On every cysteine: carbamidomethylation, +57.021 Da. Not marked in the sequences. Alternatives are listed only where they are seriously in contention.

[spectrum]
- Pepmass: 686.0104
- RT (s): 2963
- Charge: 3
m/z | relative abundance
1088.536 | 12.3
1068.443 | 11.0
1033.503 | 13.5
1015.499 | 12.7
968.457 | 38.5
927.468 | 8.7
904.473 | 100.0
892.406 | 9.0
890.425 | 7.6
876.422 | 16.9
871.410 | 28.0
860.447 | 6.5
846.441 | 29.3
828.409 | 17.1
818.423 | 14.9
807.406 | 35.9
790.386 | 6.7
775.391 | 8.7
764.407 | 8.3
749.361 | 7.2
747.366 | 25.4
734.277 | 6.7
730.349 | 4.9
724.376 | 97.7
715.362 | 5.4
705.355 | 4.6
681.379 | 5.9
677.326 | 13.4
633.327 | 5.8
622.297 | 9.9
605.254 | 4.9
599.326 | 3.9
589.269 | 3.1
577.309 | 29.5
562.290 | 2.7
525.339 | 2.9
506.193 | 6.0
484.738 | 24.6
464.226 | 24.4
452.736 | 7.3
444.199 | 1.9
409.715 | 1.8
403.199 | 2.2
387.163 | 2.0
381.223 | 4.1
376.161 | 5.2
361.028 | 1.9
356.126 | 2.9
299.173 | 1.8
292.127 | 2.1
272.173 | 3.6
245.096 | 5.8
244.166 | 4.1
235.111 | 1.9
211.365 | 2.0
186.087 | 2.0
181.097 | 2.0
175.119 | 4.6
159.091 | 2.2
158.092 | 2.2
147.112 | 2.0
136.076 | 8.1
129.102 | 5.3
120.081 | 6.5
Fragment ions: 175.119 y1+; 464.226 y3+; 577.309 y4+; 724.376 y5+; 871.410 y6+; 968.457 y7+; 484.738 y7++; 633.327 b5+; 747.366 b6+; 846.441 b7+; 158.092 y1-NH3+; 376.161 y2-NH3+; 904.473 y7-CH4SO+; 452.736 y7-CH4SO++; 1033.503 y8-CH4SO+; 730.349 b6-NH3+; 828.409 b7-H2O+; 245.096 internal PM(+15.99); 403.199 internal LAW(+31.99); 120.081 imm F; 159.091 imm W
Likeliest peptide: LKDFENVLEPM(+15.99)FLAW(+31.99)R (probable, 90%)
PTMs: oxidation on M11 and dioxidation on W15
Elemental formula: C95H142N22O27S
Monoisotopic mass: 2055.0135 Da
Error: -2.0 ppm
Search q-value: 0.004
Neutral mass: 2055.009 Da
Order not shown by the fragments: L1-E5, L8-E9, A14-W15

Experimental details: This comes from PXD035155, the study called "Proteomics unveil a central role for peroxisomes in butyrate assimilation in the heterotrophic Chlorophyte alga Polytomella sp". Derived from Polytomella sp. SAG 198.80. The sample: strain: SAG 198.80; material: cells; medium: HAP medium with acetate (1 gC/L); time: exponential growth phase. Enzyme used for proteolysis: trypsin. Data were collected on Q Exactive HF.